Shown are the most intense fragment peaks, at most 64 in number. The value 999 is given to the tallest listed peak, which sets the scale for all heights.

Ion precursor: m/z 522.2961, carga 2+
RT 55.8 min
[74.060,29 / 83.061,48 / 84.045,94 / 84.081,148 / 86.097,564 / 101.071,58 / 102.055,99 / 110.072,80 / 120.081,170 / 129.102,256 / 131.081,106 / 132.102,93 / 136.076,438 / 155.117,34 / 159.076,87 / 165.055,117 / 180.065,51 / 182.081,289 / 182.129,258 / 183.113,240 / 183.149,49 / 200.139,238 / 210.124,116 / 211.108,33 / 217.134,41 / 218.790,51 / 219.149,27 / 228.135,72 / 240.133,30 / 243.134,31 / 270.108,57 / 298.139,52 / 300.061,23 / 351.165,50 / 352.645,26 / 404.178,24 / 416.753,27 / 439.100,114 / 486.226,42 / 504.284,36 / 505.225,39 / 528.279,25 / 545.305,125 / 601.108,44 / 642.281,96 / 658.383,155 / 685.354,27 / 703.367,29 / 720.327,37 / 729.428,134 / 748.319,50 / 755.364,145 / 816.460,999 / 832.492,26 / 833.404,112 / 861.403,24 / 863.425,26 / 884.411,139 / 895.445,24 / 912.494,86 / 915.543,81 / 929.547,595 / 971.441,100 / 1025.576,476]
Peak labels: y1 132.102, y4 545.305, y6 729.428, y7 816.460, b2 228.135, b8 912.494, y2-H2O 243.134, y4-NH3 528.279, b2-H2O 210.124, b2-NH3 211.108, b3-NH3 298.139, a1 101.071, a2 200.139, E-H2O immonium 84.045, L/I immonium 86.097, E immonium 102.055
Ranked matches: {"QVSALRQEL": "99%"}
PTMs: none
Elemental formula: C44H78N14O15
Error: +0.5 ppm
Explained intensity: 35%
Species: Homo sapiens
Neutral mass: 1042.578 Da
Residues the ladder does not order: Q1-V2, A4-L5, R6-E8

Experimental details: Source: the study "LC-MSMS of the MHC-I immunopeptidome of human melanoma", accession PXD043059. The analysed material came from Homo sapiens. Sample details: extract: MHC class I immunoprecipitated peptides. Digestion protocol: none (no protease). The measurements were made on orbitrap.